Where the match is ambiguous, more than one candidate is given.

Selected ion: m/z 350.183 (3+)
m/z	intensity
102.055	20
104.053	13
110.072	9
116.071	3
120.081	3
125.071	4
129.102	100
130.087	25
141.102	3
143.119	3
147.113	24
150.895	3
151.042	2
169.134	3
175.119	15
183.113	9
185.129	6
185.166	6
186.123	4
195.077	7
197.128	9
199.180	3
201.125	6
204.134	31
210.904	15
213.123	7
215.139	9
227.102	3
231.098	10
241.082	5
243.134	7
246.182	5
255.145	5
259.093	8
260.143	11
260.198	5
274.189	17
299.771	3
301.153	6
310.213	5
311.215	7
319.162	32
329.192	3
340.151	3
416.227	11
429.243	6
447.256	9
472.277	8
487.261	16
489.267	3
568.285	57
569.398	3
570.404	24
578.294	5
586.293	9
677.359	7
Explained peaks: 147.113 y1 +K, 204.134 y2 +G, 319.162 y3 +N[+0.9840], 447.256 y4 +K, 578.294 y5 +M, 677.359 y6 +V, 243.134 b2 +LE, 129.102 y1-18, 130.087 y1-17, 186.123 y2-18, 301.153 y3-18, 429.243 y4-18, 215.139 a2, 102.055 imm. E, 104.053 imm. M
ID: LEEVMKN[+0.9840]GK
Assignment confidence: 99%
Other possibilities: -
Mods: deamidation on N7; Elemental formula: C44H77N11O16S; Calculated monoisotopic mass: 1047.5270 Da; Explained intensity: 47%; Bond coverage: 7 of 8; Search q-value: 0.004; From protein: Pyrimidine-nucleoside phosphorylase (pdp, P39142); Measured neutral mass: 1047.527 Da

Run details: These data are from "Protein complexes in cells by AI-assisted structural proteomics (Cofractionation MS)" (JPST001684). Biological source: Bacillus subtilis subsp. subtilis str. 168. Conditions of this sample: strain: 168. Digestion of the proteins employed trypsin. These spectra were measured on Q Exactive.